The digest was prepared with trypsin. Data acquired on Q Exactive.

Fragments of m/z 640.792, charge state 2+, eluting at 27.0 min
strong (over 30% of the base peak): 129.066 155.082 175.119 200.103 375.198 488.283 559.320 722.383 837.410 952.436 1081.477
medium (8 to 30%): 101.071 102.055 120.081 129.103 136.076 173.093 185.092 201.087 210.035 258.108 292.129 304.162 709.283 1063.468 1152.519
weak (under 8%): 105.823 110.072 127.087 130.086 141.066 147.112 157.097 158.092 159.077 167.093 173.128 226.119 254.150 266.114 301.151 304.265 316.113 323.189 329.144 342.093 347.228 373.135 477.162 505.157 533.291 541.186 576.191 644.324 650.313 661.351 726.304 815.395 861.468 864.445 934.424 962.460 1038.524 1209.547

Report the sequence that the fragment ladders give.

Precursor m/z = 640.792, charge = 2+, neutral mass = 1279.569 Da.

y-ion series, C-terminus onward, starting at 19.018 (water plus a proton):
y1 175.119: +156.101 = R
y2 304.162: +129.043 = E
y3 375.198: +71.036 = A
y4 488.283: +113.085 = L/I
y5 559.320: +71.037 = A
y6 722.383: +163.063 = Y
y7 837.410: +115.027 = D
y8 952.436: +115.026 = D
y9 1081.477: +129.041 = E
y10 1152.519: +71.042 = A
y11 1209.547: +57.028 = G
From the last y ion up to MH+: 71.03 = A

b ladder, starting at 1.007 for a proton, read from the N-terminus:
b? 129.066: +128.059 = a gap that fits Q, or A + G (order open)
b? 200.103: +71.037 = A
b? 329.144: +129.041 = E

The matched peptide is AGAEDDYALAER, calculated mass 1279.568 Da. The steps do not tell L from I, so the letters chosen there are not shown by the ladders.

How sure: 0.99
Peak labels: 101.071 a2, 102.055 imm. E, 129.066 b2, 136.076 imm. Y, 158.092 y1-17, 173.093 internal-AE-28, 175.119 y1, 200.103 b3, 201.087 internal-AE, 258.108 internal-GAE, 301.151 a4, 304.162 y2, 316.113 internal-AED, 329.144 b4, 373.135 internal-GAED, 375.198 y3, 488.283 y4, 541.186 b6-18, 559.320 y5, 722.383 y6, 837.410 y7, 934.424 y8-18, 952.436 y8, 1063.468 y9-18, 1081.477 y9, 1152.519 y10, 1209.547 y11